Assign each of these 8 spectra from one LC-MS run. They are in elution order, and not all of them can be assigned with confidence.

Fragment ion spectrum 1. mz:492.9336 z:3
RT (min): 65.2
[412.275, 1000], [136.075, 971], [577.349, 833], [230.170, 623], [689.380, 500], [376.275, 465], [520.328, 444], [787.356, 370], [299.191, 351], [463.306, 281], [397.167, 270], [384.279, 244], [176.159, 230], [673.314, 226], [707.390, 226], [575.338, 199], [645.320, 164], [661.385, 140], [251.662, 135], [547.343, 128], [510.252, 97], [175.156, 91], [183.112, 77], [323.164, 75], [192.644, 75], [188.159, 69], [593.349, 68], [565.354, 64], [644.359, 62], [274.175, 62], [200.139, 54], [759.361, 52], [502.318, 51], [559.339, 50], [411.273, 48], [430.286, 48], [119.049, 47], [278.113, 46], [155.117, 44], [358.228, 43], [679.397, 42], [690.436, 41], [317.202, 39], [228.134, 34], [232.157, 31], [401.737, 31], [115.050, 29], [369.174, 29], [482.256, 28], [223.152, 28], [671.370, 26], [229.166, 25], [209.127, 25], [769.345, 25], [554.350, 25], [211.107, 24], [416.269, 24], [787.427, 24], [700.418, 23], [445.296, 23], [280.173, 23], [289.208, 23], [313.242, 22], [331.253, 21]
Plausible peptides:
* (tmt)-S(ph)LYNLGGSK(tmt)	0.99
PTMs: a TMT 6/10/11-plex tag on the N-terminus, phosphorylation on S1 and a TMT 6/10/11-plex tag on K9 | Chemical formula: C57[13C]8H108N13[15N]2O21P | Protein: Keratin, type II cytoskeletal 5 (KRT5, P13647) | Order not fixed by the main ion series: none
Annotated peaks: y1 (376.275), y2 (463.306), y2 2+ (232.157), y3 (520.328), y4 (577.349), y5 (690.436), b1 (397.167), b2 (510.252), b3 (673.314), b4 (787.356), y2-H2O (445.296), y2-H2O 2+ (223.152), y3-H2O (502.318), y3-H2O 2+ (251.662), y4-H2O (559.339), y4-H2O 2+ (280.173), b2-H3PO4 (412.275), b3-H3PO4 (575.338), b4-H3PO4 (689.380), b4-H2O (769.345), a1 (369.174), a2 (482.256), a3 (645.320), a4 (759.361), int. GG (115.050), int. NL-CO (200.139), int. NL (228.134), int. YN (278.113), imm. Y (136.075), intact tag (230.170)

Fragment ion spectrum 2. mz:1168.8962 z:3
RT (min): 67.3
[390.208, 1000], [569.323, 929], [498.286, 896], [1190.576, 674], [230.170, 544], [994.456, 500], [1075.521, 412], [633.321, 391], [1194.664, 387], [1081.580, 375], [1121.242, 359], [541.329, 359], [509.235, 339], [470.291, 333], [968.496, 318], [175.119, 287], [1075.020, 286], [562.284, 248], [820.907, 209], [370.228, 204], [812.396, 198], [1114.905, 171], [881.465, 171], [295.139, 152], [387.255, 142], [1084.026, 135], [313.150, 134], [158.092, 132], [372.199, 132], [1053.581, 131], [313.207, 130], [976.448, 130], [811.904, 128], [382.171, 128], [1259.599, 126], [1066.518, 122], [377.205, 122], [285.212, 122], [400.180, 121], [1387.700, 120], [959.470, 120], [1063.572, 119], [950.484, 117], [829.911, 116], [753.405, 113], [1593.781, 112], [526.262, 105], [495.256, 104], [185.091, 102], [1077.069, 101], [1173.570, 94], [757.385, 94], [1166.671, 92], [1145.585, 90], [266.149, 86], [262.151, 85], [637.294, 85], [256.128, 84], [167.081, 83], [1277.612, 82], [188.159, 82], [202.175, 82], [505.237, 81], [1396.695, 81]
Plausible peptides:
* (tmt)-M(ox)GQAPS(ph)QSLLPPAQDQPRSPVPSAFSDQSR	0.40
* (tmt)-M(ox)GQAPSQSLLPPAQDQPRS(ph)PVPSAFSDQSR	0.30
* (tmt)-M(ox)GQAPSQS(ph)LLPPAQDQPRSPVPSAFSDQSR	0.15
Protein: Serine/arginine repetitive matrix protein 2 (SRRM2, Q9UQ35)
Annotated peaks, taking the likeliest candidate: y1 (175.119), y2 (262.151), y3 (390.208), y4 (505.237), y9 (994.456), y11 (1190.576), y12 (1277.612), y15 2+ (829.911), y20 2+ (1084.026), b1 (377.205), b3 (562.284), b4 (633.321), y1-NH3 (158.092), y3-H2O (372.199), y9-H2O (976.448), y10-H2O (1075.521), y12-H2O (1259.599), y15-H2O 2+ (820.907), y20-H2O 2+ (1075.020), y26-H3PO4 2+ (1387.700), b2-CH4SO (370.228), b3-CH4SO (498.286), b4-CH4SO (569.323), int. PSA (256.128), int. PPA (266.149), int. PPAQD (509.235), int. PPAQDQ (637.294), intact tag (230.170)

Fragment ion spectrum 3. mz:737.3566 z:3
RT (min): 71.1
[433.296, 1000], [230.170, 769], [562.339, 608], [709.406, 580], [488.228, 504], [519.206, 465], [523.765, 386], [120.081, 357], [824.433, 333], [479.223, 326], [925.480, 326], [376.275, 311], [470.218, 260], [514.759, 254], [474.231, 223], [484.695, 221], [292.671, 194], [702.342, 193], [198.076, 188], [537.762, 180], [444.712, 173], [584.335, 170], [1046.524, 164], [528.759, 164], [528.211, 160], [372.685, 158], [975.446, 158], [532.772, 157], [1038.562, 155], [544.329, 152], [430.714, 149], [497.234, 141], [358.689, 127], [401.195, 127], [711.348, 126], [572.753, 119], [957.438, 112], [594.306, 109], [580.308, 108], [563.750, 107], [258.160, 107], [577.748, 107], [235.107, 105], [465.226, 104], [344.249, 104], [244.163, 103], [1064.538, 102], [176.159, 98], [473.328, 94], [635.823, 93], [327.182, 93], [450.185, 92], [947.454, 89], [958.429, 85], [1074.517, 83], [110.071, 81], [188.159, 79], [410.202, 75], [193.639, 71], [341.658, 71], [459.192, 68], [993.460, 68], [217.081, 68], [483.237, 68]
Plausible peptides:
* (tmt)-RES(ph)C(cam)GSSVLTDFEGK(tmt)	0.99
PTMs: a TMT 6/10/11-plex tag on the N-terminus, phosphorylation on S3, carbamidomethylation on C4 and a TMT 6/10/11-plex tag on K15 | Chemical formula: C84[13C]8H151N22[15N]2O34PS | Protein: Zinc finger protein 185 (ZNF185, O15231) | Order not fixed by the main ion series: C4-G5, S6-V8
Annotated peaks: y1 (376.275), y2 (433.296), y3 (562.339), y4 (709.406), y5 (824.433), y6 (925.480), y7 (1038.562), b1 2+ (193.639), b2 2+ (258.160), b3 2+ (341.658), b5 2+ (450.185), y3-H2O (544.329), b3-H3PO4 (584.335), b3-H3PO4 2+ (292.671), b4-H3PO4 2+ (372.685), b5-H3PO4 2+ (401.195), b6-H3PO4 2+ (444.712), b6-H2O 2+ (484.695), b7-H3PO4 (975.446), b7-H3PO4 2+ (488.228), b7-H2O 2+ (528.211), b8-H3PO4 (1074.517), b8-H3PO4 2+ (537.762), b8-H2O 2+ (577.748), b9-H3PO4 2+ (594.306), b11-H3PO4 2+ (702.342), int. TD (217.081), imm. F (120.081), intact tag (230.170)

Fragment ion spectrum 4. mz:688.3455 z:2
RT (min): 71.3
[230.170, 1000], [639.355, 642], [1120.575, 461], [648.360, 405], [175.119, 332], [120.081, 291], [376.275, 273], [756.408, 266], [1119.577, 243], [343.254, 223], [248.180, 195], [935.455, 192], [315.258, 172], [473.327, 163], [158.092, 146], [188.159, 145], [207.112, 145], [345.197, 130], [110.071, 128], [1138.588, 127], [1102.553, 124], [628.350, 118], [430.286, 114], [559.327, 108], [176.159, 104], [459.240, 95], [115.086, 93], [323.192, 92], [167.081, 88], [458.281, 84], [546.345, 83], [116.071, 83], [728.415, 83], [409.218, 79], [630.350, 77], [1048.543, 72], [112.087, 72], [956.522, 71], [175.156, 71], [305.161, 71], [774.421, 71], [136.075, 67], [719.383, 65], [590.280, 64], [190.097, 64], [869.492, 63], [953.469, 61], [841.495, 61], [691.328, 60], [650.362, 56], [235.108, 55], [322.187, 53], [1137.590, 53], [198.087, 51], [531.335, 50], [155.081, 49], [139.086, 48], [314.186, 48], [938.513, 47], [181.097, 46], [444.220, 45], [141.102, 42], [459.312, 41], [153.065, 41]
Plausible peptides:
* (tmt)-LSES(ph)QLSFR	0.99
PTMs: a TMT 6/10/11-plex tag on the N-terminus and phosphorylation on S4 | Chemical formula: C54[13C]4H96N14[15N]O21P | Protein: RNA-binding protein 14 (RBM14, Q96PK6) | Order not fixed by the main ion series: Q5-L6
Annotated peaks: y1 (175.119), y2 (322.187), y3 (409.218), y5 (650.362), b1 (343.254), b2 (430.286), b3 (559.327), y1-NH3 (158.092), y2-NH3 (305.161), y6-H3PO4 (719.383), y8-H3PO4 (935.455), b4-H3PO4 (628.350), b5-H3PO4 (756.408), b6-H3PO4 (869.492), b7-H3PO4 (956.522), a1 (315.258), a3 (531.335), p-H3PO4 2+ (639.355), imm. R-NH3 (112.087), imm. F (120.081), intact tag (230.170)

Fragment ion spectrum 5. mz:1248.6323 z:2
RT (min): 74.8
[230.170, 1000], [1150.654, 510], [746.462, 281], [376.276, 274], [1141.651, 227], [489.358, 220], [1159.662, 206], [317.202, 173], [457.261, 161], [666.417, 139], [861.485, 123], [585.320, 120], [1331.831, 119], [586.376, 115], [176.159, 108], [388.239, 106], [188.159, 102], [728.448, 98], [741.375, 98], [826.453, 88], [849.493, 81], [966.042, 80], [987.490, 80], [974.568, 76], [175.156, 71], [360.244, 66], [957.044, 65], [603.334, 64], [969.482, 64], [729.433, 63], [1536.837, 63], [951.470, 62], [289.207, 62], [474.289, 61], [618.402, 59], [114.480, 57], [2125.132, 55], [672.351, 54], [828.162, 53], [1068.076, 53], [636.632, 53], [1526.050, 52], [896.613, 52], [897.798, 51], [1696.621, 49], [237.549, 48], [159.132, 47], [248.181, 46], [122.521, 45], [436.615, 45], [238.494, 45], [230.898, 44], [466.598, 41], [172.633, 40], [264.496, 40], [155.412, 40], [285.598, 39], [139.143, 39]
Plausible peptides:
* (tmt)-SASQS(ph)S(ph)LDK(tmt)LDQELK(tmt)	0.70
* (tmt)-SAS(ph)QSS(ph)LDK(tmt)LDQELK(tmt)	0.25
Protein: C-Jun-amino-terminal kinase-interacting protein 4 (SPAG9, O60271)
Annotated peaks, taking the likeliest candidate: y1 (376.276), y2 (489.358), y3 (618.402), y4 (746.462), y5 (861.485), y6 (974.568), y7 (1331.831), y7 2+ (666.417), b1 (317.202), b2 (388.239), b4 (603.334), y4-H2O (728.448), y4-NH3 (729.433), b3-H2O (457.261), b4-H2O (585.320), b5-H3PO4 (672.351), a1 (289.207), a2 (360.244), int. LDK(tmt) (586.376), intact tag (230.170)

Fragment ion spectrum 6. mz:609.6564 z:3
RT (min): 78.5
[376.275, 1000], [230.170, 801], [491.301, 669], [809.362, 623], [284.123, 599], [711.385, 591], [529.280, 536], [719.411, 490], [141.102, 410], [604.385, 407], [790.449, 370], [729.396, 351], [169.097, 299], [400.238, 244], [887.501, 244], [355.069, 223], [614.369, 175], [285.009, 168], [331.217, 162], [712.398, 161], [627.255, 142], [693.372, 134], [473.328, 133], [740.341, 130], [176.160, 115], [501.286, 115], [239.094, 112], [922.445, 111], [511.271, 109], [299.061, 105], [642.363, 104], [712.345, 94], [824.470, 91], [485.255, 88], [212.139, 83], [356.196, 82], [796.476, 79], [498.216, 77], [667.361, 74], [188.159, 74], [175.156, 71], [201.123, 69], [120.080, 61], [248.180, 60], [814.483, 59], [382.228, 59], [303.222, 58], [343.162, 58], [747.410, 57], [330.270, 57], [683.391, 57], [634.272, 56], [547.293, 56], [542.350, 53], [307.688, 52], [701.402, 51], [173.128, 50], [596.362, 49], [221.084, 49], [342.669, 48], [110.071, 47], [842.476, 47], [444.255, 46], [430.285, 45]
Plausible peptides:
* (tmt)-TS(ph)EISIPADLDK(tmt)	0.98
PTMs: a TMT 6/10/11-plex tag on the N-terminus, phosphorylation on S2 and a TMT 6/10/11-plex tag on K12 | Chemical formula: C71[13C]8H134N15[15N]2O29P | Protein: Utrophin (UTRN, P46939) | Order not fixed by the main ion series: S5-I6
Annotated peaks: y1 (376.275), y2 (491.301), y3 (604.385), y4 (719.411), y5 (790.449), y6 (887.501), y6 2+ (444.255), b1 (331.217), b2 (498.216), b3 (627.255), b4 (740.341), y4-H2O (701.402), b2-H3PO4 (400.238), b3-H3PO4 (529.280), b4-H3PO4 (642.363), b5-H3PO4 (729.396), b5-H2O (809.362), b6-H3PO4 (842.476), b6-H2O (922.445), a1 (303.222), a4 (712.345), int. PA-CO (141.102), int. PA (169.097), int. IS-CO (173.128), int. IS (201.123), int. PAD (284.123), intact tag (230.170)

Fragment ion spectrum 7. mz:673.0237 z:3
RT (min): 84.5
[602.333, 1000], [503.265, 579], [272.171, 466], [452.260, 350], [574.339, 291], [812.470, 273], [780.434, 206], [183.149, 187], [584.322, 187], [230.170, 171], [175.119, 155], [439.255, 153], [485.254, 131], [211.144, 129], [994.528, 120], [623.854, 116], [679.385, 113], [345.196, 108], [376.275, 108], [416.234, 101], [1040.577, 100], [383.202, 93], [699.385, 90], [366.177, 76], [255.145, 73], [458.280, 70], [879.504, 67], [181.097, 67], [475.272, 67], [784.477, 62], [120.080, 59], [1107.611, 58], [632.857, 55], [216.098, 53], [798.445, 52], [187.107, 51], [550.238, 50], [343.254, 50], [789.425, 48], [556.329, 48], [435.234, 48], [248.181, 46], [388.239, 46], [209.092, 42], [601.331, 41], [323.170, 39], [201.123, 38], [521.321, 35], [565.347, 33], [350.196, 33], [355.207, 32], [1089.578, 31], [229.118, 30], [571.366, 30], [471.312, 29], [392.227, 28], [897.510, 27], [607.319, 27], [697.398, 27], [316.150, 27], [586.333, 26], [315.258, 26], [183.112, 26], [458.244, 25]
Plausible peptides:
* (tmt)-DASVPLIDVTNLPT(ph)PR	0.99
PTMs: a TMT 6/10/11-plex tag on the N-terminus and phosphorylation on T14 | Chemical formula: C83[13C]4H147N21[15N]O30P | Protein: Exocyst complex component 4 (EXOC4, Q96A65) | Order not fixed by the main ion series: I7-D8, V9-L12, P13-T14
Annotated peaks: y1 (175.119), y2 (272.171), y4 (550.238), b1 (345.196), b2 (416.234), b3 (503.265), b4 (602.333), b5 (699.385), b6 (812.470), b8 (1040.577), y2-NH3 (255.145), y3-H3PO4 (355.207), y4-H3PO4 (452.260), y5-H3PO4 (565.347), y6-H3PO4 (679.385), y7-H3PO4 (780.434), y8-H3PO4 (879.504), y9-H3PO4 (994.528), y10-H3PO4 (1107.611), b3-H2O (485.254), b4-H2O (584.322), a2 (388.239), a3 (475.272), a4 (574.339), a6 (784.477), int. VT-H2O (183.112), int. PL-CO (183.149), int. SV (187.107), int. VT (201.123), int. PL (211.144), int. TN (216.098), int. ID (229.118), int. DVT (316.150), int. PLID (439.255), intact tag (230.170)

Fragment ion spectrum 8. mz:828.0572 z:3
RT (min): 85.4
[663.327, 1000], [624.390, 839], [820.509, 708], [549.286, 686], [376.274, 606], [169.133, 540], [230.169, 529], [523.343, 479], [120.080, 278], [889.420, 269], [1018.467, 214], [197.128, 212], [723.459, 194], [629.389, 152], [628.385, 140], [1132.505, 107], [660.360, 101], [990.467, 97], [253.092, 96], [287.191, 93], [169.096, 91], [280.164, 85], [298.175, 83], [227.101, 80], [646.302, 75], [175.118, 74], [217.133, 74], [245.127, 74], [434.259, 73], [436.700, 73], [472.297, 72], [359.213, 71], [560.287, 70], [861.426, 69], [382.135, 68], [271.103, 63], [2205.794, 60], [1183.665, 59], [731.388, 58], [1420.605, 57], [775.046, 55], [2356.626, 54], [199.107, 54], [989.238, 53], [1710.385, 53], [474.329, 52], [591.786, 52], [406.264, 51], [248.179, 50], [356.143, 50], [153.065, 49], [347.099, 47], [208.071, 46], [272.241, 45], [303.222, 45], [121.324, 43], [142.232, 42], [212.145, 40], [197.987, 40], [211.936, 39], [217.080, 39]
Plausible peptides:
* (tmt)-GFDNPEENS(ph)SEFPVTFK(tmt)	0.65
* (tmt)-GFDNPEENSS(ph)EFPVTFK(tmt)	0.30
Protein: MAX gene-associated protein (MGA, Q8IWI9)
Annotated peaks, taking the likeliest candidate: y1 (376.274), y2 (523.343), y3 (624.390), y4 (723.459), y5 (820.509), b1 (287.191), b2 (434.259), b3 (549.286), b4 (663.327), b6 (889.420), b7 (1018.467), b8 (1132.505), y13-H3PO4 2+ (861.426), b4-NH3 (646.302), a2 (406.264), a7 (990.467), int. PV-CO (169.133), int. PV (197.128), int. PE-CO (199.107), int. SE (217.080), int. FP-CO (217.133), int. PE (227.101), int. FP (245.127), int. PVT-H2O (280.164), int. PVT (298.175), int. PEE (356.143), imm. F (120.080), intact tag (230.169)

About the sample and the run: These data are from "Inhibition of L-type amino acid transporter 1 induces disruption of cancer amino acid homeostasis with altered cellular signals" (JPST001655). Sample from Homo sapiens. Conditions of this sample: material: biliary tract cancer cells; strain: KKU-213; time: 30 min; extract: Fe(III)-IMAC phosphopeptide enrichment. The protease here was trypsin. Tandem mass spectra were obtained on Q Exactive.